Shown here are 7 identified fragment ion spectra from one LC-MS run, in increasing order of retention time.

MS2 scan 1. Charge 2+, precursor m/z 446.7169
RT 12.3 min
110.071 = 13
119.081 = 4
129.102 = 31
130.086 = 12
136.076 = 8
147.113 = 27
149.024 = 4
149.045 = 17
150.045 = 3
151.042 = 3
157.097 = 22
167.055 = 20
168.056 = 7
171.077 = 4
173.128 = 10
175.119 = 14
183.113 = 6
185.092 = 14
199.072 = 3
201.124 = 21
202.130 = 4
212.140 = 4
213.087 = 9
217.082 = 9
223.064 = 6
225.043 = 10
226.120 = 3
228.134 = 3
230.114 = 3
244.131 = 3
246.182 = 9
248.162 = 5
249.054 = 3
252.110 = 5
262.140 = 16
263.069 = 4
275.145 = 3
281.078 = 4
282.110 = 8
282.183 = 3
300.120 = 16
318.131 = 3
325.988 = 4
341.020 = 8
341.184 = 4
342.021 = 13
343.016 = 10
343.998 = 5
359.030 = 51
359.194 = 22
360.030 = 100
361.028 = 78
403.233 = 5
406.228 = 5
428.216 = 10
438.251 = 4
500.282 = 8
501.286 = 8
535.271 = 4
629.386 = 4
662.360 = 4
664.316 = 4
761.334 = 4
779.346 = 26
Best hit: IDEESATK
Posterior probability: 90%
Calculated monoisotopic mass: 891.4185 Da | Backbone bonds with an ion: 6 of 7 | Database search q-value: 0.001
Ion assignments: y1-H2O (129.102) | y1 (147.113) | y7 (779.346) | a2 (201.124) | y1-NH3 (130.086) | y2 (248.162) | y4 (406.228) | a2 M+1 (202.130) | y6 (664.316) | y7-H2O (761.334) | y5 (535.271)

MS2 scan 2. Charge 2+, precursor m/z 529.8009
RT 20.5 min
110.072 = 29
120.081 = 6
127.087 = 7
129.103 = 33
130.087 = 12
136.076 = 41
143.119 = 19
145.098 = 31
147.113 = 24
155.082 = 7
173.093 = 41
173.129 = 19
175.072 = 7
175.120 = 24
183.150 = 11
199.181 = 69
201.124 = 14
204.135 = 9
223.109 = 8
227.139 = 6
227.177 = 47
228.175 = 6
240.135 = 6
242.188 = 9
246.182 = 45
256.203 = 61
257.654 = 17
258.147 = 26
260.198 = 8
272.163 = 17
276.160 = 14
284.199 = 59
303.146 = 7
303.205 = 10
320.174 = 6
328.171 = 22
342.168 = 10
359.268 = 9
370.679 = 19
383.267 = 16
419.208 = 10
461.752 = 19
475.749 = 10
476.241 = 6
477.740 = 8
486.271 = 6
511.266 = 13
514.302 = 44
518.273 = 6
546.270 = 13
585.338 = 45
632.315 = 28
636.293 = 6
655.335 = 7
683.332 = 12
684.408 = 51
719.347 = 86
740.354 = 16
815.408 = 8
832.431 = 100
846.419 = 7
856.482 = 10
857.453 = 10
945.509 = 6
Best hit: IIISGGSQQR
Posterior probability: 99%
Calculated monoisotopic mass: 1057.5880 Da | Backbone bonds with an ion: 6 of 9 | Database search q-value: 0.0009
Ion assignments: y8 (832.431) | y7 (719.347) | a2 (199.181) | b2 (227.177) | y6 (632.315) | internal-ISG (258.147) | y1 (175.120) | y8-NH3 (815.408) | internal-ISG-H2O (240.135) | y4 (518.273) | y9 (945.509)

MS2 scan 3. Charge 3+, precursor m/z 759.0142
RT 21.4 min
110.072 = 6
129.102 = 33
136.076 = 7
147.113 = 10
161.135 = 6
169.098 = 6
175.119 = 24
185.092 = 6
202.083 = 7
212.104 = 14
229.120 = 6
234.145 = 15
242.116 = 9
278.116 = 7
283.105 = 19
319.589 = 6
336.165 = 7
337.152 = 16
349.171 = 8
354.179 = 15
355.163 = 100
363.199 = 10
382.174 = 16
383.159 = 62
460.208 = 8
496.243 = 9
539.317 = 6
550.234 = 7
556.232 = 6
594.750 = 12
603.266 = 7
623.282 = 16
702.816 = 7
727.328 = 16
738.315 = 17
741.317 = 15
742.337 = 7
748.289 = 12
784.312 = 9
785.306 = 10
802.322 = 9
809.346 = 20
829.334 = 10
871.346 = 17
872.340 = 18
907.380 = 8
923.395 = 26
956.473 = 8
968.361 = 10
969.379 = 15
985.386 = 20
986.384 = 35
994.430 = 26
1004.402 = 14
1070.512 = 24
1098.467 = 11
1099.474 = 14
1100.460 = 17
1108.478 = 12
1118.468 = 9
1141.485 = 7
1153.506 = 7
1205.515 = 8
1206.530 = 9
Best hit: KLPAEGSTGDNPNANADEMTSR
Posterior probability: 99%
Calculated monoisotopic mass: 2274.0183 Da | Backbone bonds with an ion: 11 of 21 | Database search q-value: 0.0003
Ion assignments: internal-PAEG (355.163) | y9 (994.430) | y8 (923.395) | y1 (175.119) | b11 (1070.512) | y7 (809.346) | y6 (738.315) | y5 (623.282) | y10 (1108.478) | y11-NH3²⁺ (594.750) | y3 (363.199) | y11 (1205.515) | b10 (956.473) | y11²⁺ (603.266) | b5 (539.317)

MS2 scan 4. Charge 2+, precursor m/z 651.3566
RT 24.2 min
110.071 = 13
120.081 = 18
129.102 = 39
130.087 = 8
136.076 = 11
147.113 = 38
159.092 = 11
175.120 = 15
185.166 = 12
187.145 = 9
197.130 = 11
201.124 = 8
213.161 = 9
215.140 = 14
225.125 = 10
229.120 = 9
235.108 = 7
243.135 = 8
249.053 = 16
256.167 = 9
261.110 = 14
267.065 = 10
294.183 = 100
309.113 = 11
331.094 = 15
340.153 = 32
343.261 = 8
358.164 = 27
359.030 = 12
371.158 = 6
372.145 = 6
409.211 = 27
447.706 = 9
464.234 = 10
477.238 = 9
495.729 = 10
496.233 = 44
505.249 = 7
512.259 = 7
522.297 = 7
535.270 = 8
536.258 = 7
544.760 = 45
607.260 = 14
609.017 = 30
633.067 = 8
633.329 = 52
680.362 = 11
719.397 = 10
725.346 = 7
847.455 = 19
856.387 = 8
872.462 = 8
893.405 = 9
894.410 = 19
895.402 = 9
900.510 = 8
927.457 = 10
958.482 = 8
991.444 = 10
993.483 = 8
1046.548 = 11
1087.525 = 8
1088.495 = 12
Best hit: VGVAQGAALSATEK
Posterior probability: 90%
Calculated monoisotopic mass: 1300.6987 Da | Backbone bonds with an ion: 5 of 13 | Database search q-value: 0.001
Ion assignments: a2 (129.102) | y1 (147.113) | y9 (847.455) | y11 (1046.548) | y7 (719.397) | b3 (256.167) | y5 (535.270) | y10-NH3 (958.482) | y1-NH3 (130.087)

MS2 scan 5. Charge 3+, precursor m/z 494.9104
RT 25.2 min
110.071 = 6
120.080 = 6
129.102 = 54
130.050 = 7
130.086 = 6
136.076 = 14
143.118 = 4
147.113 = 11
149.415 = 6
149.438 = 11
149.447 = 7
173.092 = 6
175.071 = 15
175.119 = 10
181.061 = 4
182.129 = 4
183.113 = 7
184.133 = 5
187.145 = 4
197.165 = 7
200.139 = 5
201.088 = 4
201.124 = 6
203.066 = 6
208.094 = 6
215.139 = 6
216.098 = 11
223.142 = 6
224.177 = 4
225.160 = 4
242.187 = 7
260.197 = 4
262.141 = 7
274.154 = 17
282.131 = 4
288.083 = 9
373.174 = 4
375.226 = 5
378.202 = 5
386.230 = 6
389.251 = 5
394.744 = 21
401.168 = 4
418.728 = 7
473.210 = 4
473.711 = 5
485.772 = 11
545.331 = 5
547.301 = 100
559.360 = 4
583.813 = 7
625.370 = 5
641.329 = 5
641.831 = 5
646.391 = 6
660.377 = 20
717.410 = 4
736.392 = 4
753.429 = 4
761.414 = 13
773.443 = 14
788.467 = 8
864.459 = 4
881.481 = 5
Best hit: DSNGDIQQHLIDK
Posterior probability: 90%
Calculated monoisotopic mass: 1481.7110 Da | Backbone bonds with an ion: 8 of 12 | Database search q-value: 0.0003
Ion assignments: y1-H2O (129.102) | a2 (175.071) | y1 (147.113) | y2 (262.141) | y10²⁺ (583.813) | b2 (203.066) | y1-NH3 (130.086) | immonium H (110.071) | y5 (625.370) | y7 (881.481) | y3 (375.226) | y7-NH3 (864.459) | y6-NH3 (736.392) | y6 (753.429)

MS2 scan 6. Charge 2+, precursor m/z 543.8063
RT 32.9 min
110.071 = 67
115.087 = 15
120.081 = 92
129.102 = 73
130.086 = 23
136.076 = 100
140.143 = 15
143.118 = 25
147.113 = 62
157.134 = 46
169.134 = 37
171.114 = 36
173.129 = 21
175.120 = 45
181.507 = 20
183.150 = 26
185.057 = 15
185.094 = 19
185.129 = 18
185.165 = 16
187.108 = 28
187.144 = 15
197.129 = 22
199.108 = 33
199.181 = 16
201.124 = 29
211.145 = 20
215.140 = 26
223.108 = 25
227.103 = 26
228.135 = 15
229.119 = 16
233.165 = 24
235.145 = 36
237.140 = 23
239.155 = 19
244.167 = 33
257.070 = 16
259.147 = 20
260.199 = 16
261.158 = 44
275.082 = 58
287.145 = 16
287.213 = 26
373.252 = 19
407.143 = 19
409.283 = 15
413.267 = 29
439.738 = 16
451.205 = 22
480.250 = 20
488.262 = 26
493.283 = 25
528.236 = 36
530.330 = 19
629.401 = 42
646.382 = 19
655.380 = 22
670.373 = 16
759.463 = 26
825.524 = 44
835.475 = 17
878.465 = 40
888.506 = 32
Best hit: TPEILDSALK
Posterior probability: 90%
Calculated monoisotopic mass: 1085.5968 Da | Backbone bonds with an ion: 6 of 9 | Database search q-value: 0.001
Ion assignments: y1-H2O (129.102) | y1 (147.113) | a2 (171.114) | b2 (199.108) | y8 (888.506) | y7 (759.463) | y9²⁺ (493.283) | y1-NH3 (130.086) | y6 (646.382) | y2 (260.199)

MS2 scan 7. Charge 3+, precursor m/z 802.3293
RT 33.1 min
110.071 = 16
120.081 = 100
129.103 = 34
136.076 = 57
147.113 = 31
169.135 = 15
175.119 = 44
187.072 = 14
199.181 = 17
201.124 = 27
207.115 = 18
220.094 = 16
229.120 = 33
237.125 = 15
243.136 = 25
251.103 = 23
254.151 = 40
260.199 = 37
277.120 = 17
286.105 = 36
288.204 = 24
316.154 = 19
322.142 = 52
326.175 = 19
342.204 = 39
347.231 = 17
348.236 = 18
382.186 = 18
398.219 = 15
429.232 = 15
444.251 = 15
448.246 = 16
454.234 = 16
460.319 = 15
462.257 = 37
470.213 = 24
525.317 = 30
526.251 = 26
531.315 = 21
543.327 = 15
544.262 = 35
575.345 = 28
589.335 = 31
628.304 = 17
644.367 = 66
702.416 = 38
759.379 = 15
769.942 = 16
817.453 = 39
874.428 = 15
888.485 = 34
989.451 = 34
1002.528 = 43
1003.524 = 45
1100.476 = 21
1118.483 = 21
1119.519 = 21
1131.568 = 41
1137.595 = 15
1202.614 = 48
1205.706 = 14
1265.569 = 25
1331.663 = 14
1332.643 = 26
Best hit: AYDGM[Oxidation]DNDELFEDDDPVETAK
Posterior probability: 90%
Calculated monoisotopic mass: 2403.9536 Da | Backbone bonds with an ion: 8 of 20 | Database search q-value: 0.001
Ion assignments: immonium F (120.081) | y6 (644.367) | immonium Y (136.076) | a3 (322.142) | y9 (989.451) | y1-H2O (129.103) | y1 (147.113) | y2-NH3 (201.124) | y11 (1265.569) | y10-H2O (1100.476) | y10 (1118.483) | internal-PVE (326.175) | a2 (207.115) | y4 (448.246) | y7 (759.379) | y8 (874.428)

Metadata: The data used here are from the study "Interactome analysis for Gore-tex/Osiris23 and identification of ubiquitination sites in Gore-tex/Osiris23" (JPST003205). Taxon: Drosophila melanogaster. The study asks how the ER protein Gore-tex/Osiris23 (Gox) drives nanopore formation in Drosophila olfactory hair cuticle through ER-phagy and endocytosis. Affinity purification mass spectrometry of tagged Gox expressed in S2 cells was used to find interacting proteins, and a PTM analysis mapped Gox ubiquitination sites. Experimental condition: strain: Schneider 2 (S2) cells; material: cultured cells; medium: Sf-900II serum-free medium. Cleaved with trypsin.